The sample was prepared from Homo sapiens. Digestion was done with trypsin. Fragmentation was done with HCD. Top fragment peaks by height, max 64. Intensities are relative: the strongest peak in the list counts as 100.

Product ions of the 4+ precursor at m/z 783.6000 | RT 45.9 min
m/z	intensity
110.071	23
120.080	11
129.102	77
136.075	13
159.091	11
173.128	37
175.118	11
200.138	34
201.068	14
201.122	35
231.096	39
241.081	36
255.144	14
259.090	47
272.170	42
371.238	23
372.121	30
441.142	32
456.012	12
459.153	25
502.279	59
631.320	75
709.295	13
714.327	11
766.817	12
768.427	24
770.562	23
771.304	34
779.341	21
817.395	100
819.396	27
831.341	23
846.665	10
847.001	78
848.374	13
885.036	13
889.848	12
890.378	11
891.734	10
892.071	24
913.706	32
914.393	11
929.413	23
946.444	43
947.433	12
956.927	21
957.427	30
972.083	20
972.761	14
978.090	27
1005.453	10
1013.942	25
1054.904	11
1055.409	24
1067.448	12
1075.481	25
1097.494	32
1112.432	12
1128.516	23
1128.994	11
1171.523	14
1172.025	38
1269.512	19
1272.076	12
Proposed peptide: AKEEMSLSDLN[Deamidated]SQDRVDHEEWEMVPR (confidence 0.70); AKEEMSLSDLNSQ[Deamidated]DRVDHEEWEMVPR (confidence 0.15); AKEEMSLSDLNSQDRVDHEEWEMVPR as its M+1 isotope (confidence 0.10)
Identified fragments, assuming the first: 110.071: immonium H, 159.091: immonium W, 173.128: internal SL-CO, 175.118: y1, 200.138: b2, 201.122: internal SL, 231.096: internal EE-CO, 241.081: internal EE-H2O, 255.144: y2-NH3, 259.090: internal EE, 272.170: y2, 371.238: y3, 502.279: y4, 631.320: y5, 714.327: y17 3+, 766.817: b14-NH3 2+, 779.341: precursor-NH3 4+, 817.395: y6, 848.374: y21 3+, 892.071: y22 3+, 929.413: y7-NH3, 946.444: y7, 956.927: y15 2+, 957.427: y15 2+ iso1, 978.090: y24 3+, 1075.481: y8, 1172.025: y19 2+, 1272.076: y21 2+